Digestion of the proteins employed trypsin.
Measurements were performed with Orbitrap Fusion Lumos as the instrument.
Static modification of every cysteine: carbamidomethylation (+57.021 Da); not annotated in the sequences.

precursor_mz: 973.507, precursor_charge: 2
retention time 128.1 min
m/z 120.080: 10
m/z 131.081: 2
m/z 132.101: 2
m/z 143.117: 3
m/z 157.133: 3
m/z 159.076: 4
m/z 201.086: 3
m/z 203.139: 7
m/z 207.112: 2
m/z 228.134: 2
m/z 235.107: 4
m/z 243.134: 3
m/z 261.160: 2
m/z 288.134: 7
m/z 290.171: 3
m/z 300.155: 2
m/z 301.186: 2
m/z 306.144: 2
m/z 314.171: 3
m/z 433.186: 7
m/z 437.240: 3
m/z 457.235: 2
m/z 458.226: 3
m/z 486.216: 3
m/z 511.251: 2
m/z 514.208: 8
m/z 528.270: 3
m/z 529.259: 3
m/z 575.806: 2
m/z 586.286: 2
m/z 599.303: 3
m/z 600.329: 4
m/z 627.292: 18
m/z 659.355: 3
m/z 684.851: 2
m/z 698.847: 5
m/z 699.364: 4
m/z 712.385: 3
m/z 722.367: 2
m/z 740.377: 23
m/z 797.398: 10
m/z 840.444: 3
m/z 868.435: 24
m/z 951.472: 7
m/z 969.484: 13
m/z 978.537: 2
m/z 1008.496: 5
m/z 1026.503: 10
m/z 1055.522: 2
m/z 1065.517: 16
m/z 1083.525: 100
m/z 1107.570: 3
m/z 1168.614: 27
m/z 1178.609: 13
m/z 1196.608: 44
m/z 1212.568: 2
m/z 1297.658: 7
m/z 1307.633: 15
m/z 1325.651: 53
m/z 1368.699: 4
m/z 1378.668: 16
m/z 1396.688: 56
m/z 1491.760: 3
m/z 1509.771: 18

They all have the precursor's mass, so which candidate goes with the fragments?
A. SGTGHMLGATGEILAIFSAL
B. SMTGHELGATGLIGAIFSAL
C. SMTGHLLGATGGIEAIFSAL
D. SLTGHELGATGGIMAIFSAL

Option: C; peptide: SMTGHLLGATGGIEAIFSAL.

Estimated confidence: very strong
Matched peaks: [(1083.525, "b12+"), (1396.688, "b15+"), (1325.651, "b14+"), (1196.608, "b13+"), (1168.614, "a13+"), (868.435, "b9+"), (740.377, "b7+"), (627.292, "b6+"), (1509.771, "b16+"), (1378.668, "b15-H2O+"), (1065.517, "b12-H2O+"), (1307.633, "b14-H2O+"), (969.484, "b10+"), (1178.609, "b13-H2O+"), (1026.503, "b11+"), (120.080, "imm F"), (797.398, "b8+"), (514.208, "b5+"), (288.134, "int. FSA-H2O"), (1297.658, "a14+"), (951.472, "b10-H2O+"), (203.139, "y2+"), (698.847, "b15++"), (1008.496, "b11-H2O+"), (159.076, "int. TG"), (1368.699, "a15+"), (235.107, "int. FS"), (1491.760, "b16-H2O+"), (201.086, "int. EA"), (486.216, "a5+"), (840.444, "a9+"), (712.385, "a7+"), (290.171, "y3+"), (314.171, "int. IEA"), (437.240, "y4+"), (243.134, "int. IE"), (722.367, "b7-H2O+"), (261.160, "int. IF"), (132.101, "y1+"), (228.134, "int. GGI"), (300.155, "int. GIE"), (131.081, "int. TG-CO"), (207.112, "int. FS-CO"), (306.144, "int. FSA")]